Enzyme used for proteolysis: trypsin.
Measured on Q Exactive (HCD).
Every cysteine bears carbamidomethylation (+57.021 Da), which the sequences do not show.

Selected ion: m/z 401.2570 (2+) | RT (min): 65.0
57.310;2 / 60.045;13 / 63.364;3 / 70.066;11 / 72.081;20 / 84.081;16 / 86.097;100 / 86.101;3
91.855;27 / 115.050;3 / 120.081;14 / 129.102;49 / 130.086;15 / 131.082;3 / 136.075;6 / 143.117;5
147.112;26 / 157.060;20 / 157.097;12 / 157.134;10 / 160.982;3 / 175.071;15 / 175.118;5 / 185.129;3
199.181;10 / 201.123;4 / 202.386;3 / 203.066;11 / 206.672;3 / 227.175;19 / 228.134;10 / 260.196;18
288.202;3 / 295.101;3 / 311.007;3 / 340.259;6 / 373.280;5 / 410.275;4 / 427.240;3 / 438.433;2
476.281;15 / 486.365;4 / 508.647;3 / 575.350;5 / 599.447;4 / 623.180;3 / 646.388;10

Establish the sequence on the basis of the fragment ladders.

The precursor at m/z 401.2570 with charge 2+ has a neutral mass of 800.499 Da.

For the y series, read from the C-terminus and start from water plus a proton (19.018):
y1 147.112: +128.094 = K
y2 260.196: +113.084 = L/I
y3 373.280: +113.084 = L/I
y4 486.365: +113.085 = L/I
y5 599.447: +113.082 = L/I
Remaining mass between the last y ion and MH+: 202.06 = a mass that would fit A + M, or D + S

Sequence with mass gaps: [202.06]LLLLK. I and L are not distinguished.

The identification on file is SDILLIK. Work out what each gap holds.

Gap 202.06 -> SD (202.059)
Peptide mass: 800.501 Da (calculated).

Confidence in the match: 0.90
Other possibilities: SDIIILK (prob. 0.10)
Annotation (best match): 147.112 y(1), 260.196 y(2), 373.280 y(3), 486.365 y(4), 599.447 y(5), 203.066 b(2), 129.102 y(1)-H2O, 130.086 y(1)-NH3, 60.045 a(1), 175.071 a(2), 340.259 internal-ILL, 84.081 K-NH3 immonium, 86.097 L/I immonium